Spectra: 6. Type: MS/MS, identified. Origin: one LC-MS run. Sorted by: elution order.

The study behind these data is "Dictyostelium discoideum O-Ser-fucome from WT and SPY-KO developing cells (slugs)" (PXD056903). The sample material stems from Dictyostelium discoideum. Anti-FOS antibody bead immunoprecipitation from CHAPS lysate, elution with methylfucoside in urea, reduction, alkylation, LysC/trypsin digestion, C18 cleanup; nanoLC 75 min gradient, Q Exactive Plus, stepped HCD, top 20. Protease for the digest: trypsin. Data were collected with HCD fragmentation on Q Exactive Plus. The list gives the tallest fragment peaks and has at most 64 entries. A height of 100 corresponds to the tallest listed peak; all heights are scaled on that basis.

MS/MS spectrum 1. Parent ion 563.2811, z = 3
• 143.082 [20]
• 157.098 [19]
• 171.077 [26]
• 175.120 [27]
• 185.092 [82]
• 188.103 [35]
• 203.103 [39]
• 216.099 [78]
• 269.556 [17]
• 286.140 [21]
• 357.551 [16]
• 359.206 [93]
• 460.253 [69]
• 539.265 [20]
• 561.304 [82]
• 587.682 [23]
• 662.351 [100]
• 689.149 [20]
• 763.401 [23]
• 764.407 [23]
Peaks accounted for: 175.120 is y1, 359.206 is y3, 460.253 is y4, 561.304 is y5, 662.351 is y6, 763.401 is y7, 216.099 is b2, 188.103 is a2, 157.098 is int PS-CO, 185.092 is int PS, 203.103 is int TT, 286.140 is int TPS, 764.407 is y7+i
Hits:
* NTTTTTTTTTTTTPSR isolated at M+2 [90%]
Intensity explained: 83%
Stretches of unproven order: N1-T2, P14-S15

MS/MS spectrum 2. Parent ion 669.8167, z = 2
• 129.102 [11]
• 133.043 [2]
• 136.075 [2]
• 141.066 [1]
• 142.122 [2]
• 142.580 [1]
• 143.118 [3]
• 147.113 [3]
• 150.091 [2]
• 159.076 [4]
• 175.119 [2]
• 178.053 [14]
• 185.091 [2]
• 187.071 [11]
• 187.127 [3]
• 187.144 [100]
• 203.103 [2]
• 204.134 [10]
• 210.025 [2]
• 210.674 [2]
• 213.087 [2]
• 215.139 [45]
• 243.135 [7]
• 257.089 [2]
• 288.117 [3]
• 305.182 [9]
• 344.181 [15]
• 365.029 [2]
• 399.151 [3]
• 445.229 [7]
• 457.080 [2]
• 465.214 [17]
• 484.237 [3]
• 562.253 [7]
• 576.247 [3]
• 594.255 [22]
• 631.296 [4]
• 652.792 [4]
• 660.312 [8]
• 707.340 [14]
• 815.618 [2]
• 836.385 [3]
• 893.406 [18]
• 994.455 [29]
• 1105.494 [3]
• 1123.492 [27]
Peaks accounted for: 147.113 is y1, 204.134 is y2, 305.182 is y3, 465.214 is y4, 594.255 is y5, 707.340 is y6, 836.385 is y7, 893.406 is y8, 994.455 is y9, 1123.492 is y10, 562.253 is y10^2, 215.139 is b2, 344.181 is b3, 445.229 is b4, 631.296 is b6, 129.102 is y1-H2O, 576.247 is y5-H2O, 1105.494 is y10-H2O, 484.237 is b5-H2O, 187.144 is a2, 660.312 is precursor-H2O^2, 141.066 is int TG-H2O, 159.076 is int TG, 187.071 is int GE, 243.135 is int LE, 288.117 is int ETG, 133.043 is Imm-C(cam)
Hits:
* TLETGEIEC(+57.02)TGK isolated at M+1 [99%]
Intensity explained: 88%
Stretches of unproven order: T1-L2

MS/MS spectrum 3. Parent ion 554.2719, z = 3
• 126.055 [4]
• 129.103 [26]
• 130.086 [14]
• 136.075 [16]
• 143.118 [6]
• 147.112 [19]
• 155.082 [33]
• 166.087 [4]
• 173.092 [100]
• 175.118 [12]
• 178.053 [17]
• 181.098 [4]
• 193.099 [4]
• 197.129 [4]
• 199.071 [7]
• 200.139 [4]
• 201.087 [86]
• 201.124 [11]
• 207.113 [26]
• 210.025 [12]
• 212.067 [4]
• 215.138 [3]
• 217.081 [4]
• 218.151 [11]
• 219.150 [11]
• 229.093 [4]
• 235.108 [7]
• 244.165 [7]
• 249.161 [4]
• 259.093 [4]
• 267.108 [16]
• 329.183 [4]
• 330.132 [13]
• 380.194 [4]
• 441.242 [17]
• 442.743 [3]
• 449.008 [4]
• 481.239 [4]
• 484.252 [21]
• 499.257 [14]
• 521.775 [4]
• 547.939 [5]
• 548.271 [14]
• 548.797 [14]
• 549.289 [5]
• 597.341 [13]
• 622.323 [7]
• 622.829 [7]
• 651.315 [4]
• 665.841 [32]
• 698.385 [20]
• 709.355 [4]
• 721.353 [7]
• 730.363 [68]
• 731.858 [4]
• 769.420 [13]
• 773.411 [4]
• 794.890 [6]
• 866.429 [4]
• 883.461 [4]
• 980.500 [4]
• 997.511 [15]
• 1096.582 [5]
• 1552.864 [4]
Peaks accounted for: 147.112 is y1, 218.151 is y2, 484.252 is y4, 597.341 is y5, 698.385 is y6, 769.420 is y7, 883.461 is y8, 997.511 is y9, 499.257 is y9^2, 1096.582 is y10, 548.797 is y10^2, 622.323 is y11^2, 665.841 is y12^2, 730.363 is y13^2, 794.890 is y14^2, 201.087 is b2, 330.132 is b3, 129.103 is y1-H2O, 130.086 is y1-NH3, 200.139 is y2-H2O, 201.124 is y2-NH3, 329.183 is y3-H2O, 866.429 is y8-NH3, 721.353 is y13-H2O^2, 173.092 is a2, 547.939 is precursor-H2O^3, 548.271 is precursor-NH3^3, 197.129 is int TI-H2O, 199.071 is int ES-H2O, 207.113 is int SF-CO, 215.138 is int TI, 217.081 is int ES, 229.093 is int NN, 235.108 is int SF, 259.093 is int EE, 267.108 is int HE, 380.194 is int IHE, 481.239 is int TIHE, 622.829 is y11^2+i
Hits:
* AEESFVNNATIHEAK isolated at M+1 [99%]
Intensity explained: 77%
Stretches of unproven order: H12-E13

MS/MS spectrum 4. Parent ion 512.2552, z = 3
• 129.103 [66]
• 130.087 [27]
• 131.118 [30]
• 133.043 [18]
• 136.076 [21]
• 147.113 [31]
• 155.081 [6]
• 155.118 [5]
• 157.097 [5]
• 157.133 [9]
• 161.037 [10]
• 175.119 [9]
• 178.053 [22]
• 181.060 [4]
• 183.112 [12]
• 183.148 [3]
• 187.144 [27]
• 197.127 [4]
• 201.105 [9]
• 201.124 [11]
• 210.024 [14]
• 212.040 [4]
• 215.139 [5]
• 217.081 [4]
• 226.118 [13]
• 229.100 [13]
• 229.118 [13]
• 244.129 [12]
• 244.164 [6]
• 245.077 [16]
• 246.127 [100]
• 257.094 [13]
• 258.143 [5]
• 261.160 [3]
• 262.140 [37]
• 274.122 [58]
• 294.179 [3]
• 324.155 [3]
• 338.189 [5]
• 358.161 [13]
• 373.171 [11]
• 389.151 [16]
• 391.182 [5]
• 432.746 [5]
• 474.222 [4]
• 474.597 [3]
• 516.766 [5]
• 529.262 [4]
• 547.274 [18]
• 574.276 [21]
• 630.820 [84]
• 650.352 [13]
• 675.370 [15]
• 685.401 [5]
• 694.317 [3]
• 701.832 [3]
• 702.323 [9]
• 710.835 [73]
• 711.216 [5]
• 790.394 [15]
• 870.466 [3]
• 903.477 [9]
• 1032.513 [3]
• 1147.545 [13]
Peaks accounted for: 147.113 is y1, 262.140 is y2, 391.182 is y3, 547.274 is y5, 675.370 is y6, 338.189 is y6^2, 790.394 is y7, 903.477 is y8, 1032.513 is y9, 516.766 is y9^2, 1147.545 is y10, 574.276 is y10^2, 630.820 is y11^2, 710.835 is y12^2, 474.222 is y12^3, 274.122 is b2, 694.317 is b12^2, 129.103 is y1-H2O, 130.087 is y1-NH3, 244.129 is y2-H2O, 373.171 is y3-H2O, 529.262 is y5-H2O, 701.832 is y12-H2O^2, 702.323 is y12-NH3^2, 246.127 is a2, 157.097 is int GV, 201.124 is int ID-CO, 217.081 is int DE-CO, 229.118 is int ID, 245.077 is int DE, 358.161 is int IDE, 389.151 is int C(+57.02)ID, 133.043 is Imm-C(cam)
Hits:
* IC(+57.02)IDELDKGVEDK isolated at M+1 [99%]
Intensity explained: 72%
Stretches of unproven order: G9-V10

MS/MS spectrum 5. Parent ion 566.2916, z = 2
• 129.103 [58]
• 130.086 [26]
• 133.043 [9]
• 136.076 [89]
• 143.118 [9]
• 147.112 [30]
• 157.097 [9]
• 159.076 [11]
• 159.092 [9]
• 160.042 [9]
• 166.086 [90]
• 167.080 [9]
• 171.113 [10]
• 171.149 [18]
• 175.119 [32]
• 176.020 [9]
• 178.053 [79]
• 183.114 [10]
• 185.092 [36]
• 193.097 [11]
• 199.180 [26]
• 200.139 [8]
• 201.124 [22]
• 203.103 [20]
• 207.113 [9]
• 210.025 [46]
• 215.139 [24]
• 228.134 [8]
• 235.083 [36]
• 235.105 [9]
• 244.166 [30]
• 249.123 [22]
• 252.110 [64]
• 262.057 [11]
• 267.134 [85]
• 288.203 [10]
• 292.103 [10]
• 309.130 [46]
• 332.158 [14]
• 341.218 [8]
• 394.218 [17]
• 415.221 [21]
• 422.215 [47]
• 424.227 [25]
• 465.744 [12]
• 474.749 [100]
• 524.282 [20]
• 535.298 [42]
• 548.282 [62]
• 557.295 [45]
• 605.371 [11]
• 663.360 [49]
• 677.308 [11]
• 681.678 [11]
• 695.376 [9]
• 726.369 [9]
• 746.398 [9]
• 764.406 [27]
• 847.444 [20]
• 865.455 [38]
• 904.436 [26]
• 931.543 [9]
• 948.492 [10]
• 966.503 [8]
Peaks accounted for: 166.086 is y1, 267.134 is y2, 252.110 is b2, 309.130 is b3, 422.215 is b4, 535.298 is b5, 663.360 is b6, 764.406 is b7, 865.455 is b8, 966.503 is b9, 249.123 is y2-H2O, 235.083 is b2-NH3, 292.103 is b3-NH3, 746.398 is b7-H2O, 847.444 is b8-H2O, 424.227 is b8-H2O^2, 948.492 is b9-H2O, 474.749 is b9-H2O^2, 394.218 is a4, 143.118 is int GL-CO, 171.113 is int GL, 185.092 is int TT-H2O, 203.103 is int TT
Hits:
* NHGLLQTTTF [99%]
Intensity explained: 48%
Stretches of unproven order: N1-H2

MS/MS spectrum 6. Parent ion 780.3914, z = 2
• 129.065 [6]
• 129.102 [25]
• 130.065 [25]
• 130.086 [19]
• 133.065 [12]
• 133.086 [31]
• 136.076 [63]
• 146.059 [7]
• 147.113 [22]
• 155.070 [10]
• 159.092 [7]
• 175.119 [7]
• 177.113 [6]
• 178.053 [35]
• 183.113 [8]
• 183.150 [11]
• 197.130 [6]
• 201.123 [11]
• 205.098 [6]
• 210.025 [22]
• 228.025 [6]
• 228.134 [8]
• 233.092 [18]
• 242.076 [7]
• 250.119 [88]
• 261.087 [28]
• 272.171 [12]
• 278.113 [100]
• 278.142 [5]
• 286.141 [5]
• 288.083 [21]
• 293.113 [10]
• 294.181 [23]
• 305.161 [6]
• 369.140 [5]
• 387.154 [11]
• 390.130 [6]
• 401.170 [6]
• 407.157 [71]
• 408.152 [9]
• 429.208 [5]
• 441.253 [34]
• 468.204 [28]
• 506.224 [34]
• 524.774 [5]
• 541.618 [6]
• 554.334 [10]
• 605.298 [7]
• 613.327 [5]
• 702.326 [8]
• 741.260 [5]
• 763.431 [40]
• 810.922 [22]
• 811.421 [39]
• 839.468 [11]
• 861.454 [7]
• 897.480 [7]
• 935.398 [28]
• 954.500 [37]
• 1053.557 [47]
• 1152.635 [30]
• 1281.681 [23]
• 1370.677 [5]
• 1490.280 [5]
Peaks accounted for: 147.113 is y1, 294.181 is y2, 441.253 is y3, 554.334 is y4, 839.468 is y7, 954.500 is y8, 1053.557 is y9, 1152.635 is y10, 1281.681 is y11, 278.113 is b2, 407.157 is b3, 506.224 is b4, 605.298 is b5, 129.102 is y1-H2O, 130.086 is y1-NH3, 261.087 is b2-NH3, 390.130 is b3-NH3, 250.119 is a2, 286.141 is int GDI, 288.083 is int DGD, 293.113 is int YE, 387.154 is int VDGD, 401.170 is int DGDI, 136.076 is Imm-Y
Hits:
* NYEVVDGDIIFFK isolated at M+1 [99%]
Intensity explained: 59%
Stretches of unproven order: N1-Y2, G7-I9